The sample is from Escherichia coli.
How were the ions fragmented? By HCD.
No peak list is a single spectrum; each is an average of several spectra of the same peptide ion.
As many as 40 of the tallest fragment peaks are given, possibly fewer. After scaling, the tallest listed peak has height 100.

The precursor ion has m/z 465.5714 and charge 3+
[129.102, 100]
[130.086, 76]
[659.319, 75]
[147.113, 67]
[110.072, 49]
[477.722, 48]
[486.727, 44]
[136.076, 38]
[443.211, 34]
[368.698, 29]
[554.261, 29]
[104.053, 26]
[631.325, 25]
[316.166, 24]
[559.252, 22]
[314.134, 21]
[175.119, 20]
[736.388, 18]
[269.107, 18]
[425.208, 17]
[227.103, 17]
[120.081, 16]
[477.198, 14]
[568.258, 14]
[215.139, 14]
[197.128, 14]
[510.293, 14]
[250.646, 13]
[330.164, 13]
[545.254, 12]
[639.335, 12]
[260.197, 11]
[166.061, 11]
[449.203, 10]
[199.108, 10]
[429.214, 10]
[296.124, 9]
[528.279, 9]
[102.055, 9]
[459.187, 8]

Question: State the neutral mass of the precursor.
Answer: The m/z less the proton mass (1.00728), all multiplied by 3, is 1393.692 Da.

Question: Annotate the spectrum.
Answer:
* 147.113 = y1
* 260.197 = y2
* 510.293 = y4
* 639.335 = y5
* 736.388 = y6
* 368.698 = y6++
* 269.107 = b2
* 425.208 = b3
* 659.319 = b5
* 330.164 = b5++
* 443.211 = b7++
* 486.727 = b8++
* 568.258 = b9++
* 129.102 = y1-H2O
* 130.086 = y1-NH3
* 477.722 = b8-H2O++
* 559.252 = b9-H2O++
* 631.325 = a5
* 199.108 = PE-CO internal
* 227.103 = PE internal
* 296.124 = PES-H2O internal
* 314.134 = PES internal
* 477.198 = PESY internal
* 528.279 = HRPH internal
* 102.055 = imm E
* 104.053 = imm M
* 110.072 = imm H
* 136.076 = imm Y

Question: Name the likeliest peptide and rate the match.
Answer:
1. MHRPHPESYIK - very strong, 99%

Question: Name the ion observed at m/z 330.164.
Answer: What appears at m/z 330.164 is b5++, namely the first 5 residues (MHRPH), charge 2+.

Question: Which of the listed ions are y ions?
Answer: y1, y2, y4, y5 and y6.

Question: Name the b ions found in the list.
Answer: b2, b3, b5, b7, b8 and b9.